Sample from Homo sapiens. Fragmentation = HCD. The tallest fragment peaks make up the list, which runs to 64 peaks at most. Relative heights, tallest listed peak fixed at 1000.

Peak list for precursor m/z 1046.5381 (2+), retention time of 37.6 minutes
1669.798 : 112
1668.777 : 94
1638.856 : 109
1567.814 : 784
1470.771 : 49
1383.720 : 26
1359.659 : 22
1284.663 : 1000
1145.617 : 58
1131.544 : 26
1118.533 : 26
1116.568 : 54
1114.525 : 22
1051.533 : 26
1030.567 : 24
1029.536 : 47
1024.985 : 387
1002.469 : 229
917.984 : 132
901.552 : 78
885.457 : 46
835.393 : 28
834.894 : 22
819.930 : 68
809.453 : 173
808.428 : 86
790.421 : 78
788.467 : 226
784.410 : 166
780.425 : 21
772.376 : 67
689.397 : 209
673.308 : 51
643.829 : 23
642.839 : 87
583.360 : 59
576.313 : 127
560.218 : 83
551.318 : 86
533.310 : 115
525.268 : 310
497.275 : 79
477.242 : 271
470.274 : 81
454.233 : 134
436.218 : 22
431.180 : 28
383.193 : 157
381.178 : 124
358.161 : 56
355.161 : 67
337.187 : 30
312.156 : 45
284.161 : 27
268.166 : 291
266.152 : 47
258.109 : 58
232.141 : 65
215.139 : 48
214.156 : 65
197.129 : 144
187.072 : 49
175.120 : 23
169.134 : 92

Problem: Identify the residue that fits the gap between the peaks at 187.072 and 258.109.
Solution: The gap is 71.037, which matches alanine (A), residue mass 71.037.

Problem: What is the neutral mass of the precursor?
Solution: With 1.00728 as the proton mass, (m/z − 1.00728) × 2 = 2091.062 Da.

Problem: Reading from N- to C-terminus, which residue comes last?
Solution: That is arginine (R).

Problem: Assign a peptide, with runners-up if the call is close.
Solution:
1. DAAPVAPSVPASGYPELPTPR, probability 0.99

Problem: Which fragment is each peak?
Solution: 169.134 is PV-CO internal; 175.120 is y1; 187.072 is b2; 197.129 is PV internal; 258.109 is b3; 266.152 is PSV-H2O internal; 268.166 is APV internal; 284.161 is PSV internal; 355.161 is b4; 436.218 is b5-H2O; 454.233 is b5; 470.274 is y4; 497.275 is a6; 525.268 is b6; 551.318 is PVAPSV internal; 583.360 is y5; 642.839 is y12++; 780.425 is a9; 784.410 is y15++; 790.421 is b9-H2O; 808.428 is b9; 809.453 is y7; 819.930 is y16++; 917.984 is y18++; 1029.536 is y9; 1116.568 is y10; 1284.663 is y12; 1383.720 is y13; 1470.771 is y14; 1567.814 is y15; 1638.856 is y16